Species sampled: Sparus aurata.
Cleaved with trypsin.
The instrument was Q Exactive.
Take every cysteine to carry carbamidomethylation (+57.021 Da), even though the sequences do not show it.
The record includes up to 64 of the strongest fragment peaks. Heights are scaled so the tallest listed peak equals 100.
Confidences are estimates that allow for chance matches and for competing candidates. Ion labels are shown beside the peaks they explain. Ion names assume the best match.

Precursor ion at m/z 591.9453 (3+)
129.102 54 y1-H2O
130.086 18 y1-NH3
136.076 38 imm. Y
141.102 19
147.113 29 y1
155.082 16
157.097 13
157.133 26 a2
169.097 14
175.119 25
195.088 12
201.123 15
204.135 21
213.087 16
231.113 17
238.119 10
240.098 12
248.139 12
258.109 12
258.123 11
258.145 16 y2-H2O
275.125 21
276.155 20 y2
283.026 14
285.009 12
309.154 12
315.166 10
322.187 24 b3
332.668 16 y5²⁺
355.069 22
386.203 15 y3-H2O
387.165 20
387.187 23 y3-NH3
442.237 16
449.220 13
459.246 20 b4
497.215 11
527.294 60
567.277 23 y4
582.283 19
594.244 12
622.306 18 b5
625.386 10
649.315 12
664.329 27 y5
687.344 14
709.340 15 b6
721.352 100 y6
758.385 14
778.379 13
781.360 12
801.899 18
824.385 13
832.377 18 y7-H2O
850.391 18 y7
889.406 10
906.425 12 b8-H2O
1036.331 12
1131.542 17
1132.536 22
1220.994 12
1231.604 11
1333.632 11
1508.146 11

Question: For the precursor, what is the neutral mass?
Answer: In daltons, 1772.814, from (m/z − 1.00728) × 3.

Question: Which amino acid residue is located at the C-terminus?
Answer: Lysine, i.e. K.

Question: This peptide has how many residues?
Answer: Its length is 15 residues.

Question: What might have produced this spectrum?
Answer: ALHHYSNTEGPYQEK - 0.99

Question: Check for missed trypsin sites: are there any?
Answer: Missed cleavages: none.

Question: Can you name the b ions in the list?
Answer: b3, b4, b5 and b6.

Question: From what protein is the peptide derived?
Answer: Mannosyl-oligosaccharide glucosidase (MOGS, A0A671X0W4), residues 773 to 787.

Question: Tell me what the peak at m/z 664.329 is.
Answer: mz=664.329; ion=y5; description=the last 5 residues (PYQEK), charge 1+